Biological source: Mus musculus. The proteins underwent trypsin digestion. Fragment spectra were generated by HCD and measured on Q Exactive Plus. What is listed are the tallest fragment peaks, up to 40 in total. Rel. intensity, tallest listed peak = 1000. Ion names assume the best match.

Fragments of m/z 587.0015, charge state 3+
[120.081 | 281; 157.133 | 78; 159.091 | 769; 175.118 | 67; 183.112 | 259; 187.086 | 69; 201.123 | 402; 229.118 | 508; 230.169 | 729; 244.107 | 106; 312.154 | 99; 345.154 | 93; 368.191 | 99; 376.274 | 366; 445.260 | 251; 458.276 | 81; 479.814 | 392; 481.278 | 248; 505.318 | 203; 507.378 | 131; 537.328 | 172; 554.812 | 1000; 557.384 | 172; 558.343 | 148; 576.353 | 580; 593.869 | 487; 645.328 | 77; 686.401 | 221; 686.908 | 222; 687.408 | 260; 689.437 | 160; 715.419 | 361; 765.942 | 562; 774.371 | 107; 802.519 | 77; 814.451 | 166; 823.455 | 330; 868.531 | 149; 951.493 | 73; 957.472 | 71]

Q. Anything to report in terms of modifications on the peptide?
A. Yes, this peptide carries a TMT 6/10/11-plex tag on K13.

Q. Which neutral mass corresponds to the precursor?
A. By the relation M = (m/z − 1.00728) × 3, M is 1757.983 Da.

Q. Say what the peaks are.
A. 376.274 = y1 +K[TMT6plex], 505.318 = y2 +E, 576.353 = y3 +A, 689.437 = y4 +I, 802.519 = y5 +L, 479.814 = y6^2 +R, 537.328 = y7^2 +D, 593.869 = y8^2 +L, 686.908 = y9^2 +W, 715.419 = y10^2 +G, 765.942 = y11^2 +T, 823.455 = y12^2 +D, 229.118 = b2 +ID, 957.472 = b8, 558.343 = y3-18, 814.451 = y12-18^2, 312.154 = b3-18, 201.123 = a2, 244.107 = int GW, 345.154 = int TGW, 159.091 = W immonium, 230.169 = tag ion, 687.408 = y9^2 isotope

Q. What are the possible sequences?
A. IDTGWLDRLIAEK[TMT6plex] - 0.99

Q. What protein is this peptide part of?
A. Acetyl-CoA carboxylase 1 (Acaca, Q5SWU9), residues 607 to 619.